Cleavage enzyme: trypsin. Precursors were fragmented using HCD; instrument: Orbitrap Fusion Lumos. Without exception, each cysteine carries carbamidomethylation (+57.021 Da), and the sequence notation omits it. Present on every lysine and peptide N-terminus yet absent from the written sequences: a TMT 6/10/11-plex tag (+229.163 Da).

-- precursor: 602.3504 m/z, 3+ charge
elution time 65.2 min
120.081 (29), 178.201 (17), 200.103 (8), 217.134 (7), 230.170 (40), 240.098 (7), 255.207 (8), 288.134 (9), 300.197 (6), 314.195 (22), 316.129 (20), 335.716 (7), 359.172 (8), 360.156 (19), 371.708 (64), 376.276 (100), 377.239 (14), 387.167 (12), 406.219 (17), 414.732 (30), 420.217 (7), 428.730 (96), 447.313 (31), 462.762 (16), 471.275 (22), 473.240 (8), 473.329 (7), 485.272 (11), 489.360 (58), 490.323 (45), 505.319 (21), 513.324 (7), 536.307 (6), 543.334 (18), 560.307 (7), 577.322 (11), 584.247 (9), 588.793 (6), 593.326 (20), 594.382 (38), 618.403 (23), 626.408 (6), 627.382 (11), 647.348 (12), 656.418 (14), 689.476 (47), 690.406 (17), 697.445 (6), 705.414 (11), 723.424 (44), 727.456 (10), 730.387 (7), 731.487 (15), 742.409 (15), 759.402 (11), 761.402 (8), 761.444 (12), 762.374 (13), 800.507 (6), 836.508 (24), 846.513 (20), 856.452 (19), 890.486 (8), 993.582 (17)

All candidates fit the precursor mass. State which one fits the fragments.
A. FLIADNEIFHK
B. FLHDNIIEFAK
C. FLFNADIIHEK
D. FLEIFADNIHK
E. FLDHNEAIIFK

Option: B; peptide: FLHDNIIEFAK. Tally of matched b and y ions: 3 for A, 14 for B, 4 for C, 4 for D and 7 for E.

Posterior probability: 99%
Labelled peaks:
m/z 376.276: y1
m/z 447.313: y2
m/z 594.382: y3
m/z 723.424: y4
m/z 836.508: y5
m/z 377.239: b1
m/z 490.323: b2
m/z 627.382: b3
m/z 314.195: b3++
m/z 742.409: b4
m/z 371.708: b4++
m/z 856.452: b5
m/z 428.730: b5++
m/z 485.272: b6++
m/z 705.414: y4-H2O
m/z 420.217: b5-NH3++
m/z 120.081: immonium F
m/z 230.170: tag ion